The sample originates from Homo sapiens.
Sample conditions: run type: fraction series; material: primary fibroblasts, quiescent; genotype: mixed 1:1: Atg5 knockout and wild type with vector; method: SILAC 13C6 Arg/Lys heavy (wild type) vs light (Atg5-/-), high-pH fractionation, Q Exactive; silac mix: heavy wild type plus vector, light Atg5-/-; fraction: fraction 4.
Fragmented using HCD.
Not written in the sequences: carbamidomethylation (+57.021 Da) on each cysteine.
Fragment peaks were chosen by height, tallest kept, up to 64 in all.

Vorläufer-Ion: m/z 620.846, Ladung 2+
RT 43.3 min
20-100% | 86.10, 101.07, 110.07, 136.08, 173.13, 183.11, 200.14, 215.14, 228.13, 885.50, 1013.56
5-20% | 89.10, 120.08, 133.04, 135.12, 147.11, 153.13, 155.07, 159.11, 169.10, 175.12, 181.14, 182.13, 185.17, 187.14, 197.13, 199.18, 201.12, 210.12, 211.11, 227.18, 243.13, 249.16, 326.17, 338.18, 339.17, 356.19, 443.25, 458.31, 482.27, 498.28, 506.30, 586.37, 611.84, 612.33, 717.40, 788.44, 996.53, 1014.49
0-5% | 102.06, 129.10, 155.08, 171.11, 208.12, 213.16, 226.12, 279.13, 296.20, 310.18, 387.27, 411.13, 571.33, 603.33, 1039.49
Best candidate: QVQPAMQAVIR
Certainty: 0.99
Chemical formula: C53H93N17O15S
Calculated monoisotopic mass: 1239.6758 Da
Matched intensity: 56%
Backbone bonds with an ion: 8 of 10
Organism: Homo sapiens
Stretches of unproven order: Q1-V2, V9-I10
Annotated peaks: immonium L/I = 86.10; a1 = 101.07; internal-PA = 169.10; internal-AV = 171.11; y1 = 175.12; internal-VI-CO = 185.17; a2 = 200.14; b2-H2O = 210.12; b2-NH3 = 211.11; internal-VI = 213.16; internal-QP = 226.12; b2 = 228.13; b3-H2O = 338.18; b3-NH3 = 339.17; b3 = 356.19; y3 = 387.27; y8^2+ = 443.25; y4 = 458.31; y5 = 586.37; p-H2O^2+ = 611.84; p-NH3^2+ = 612.33; y6 = 717.40; y7 = 788.44; y8 = 885.50; y9-NH3 = 996.53; y9 = 1013.56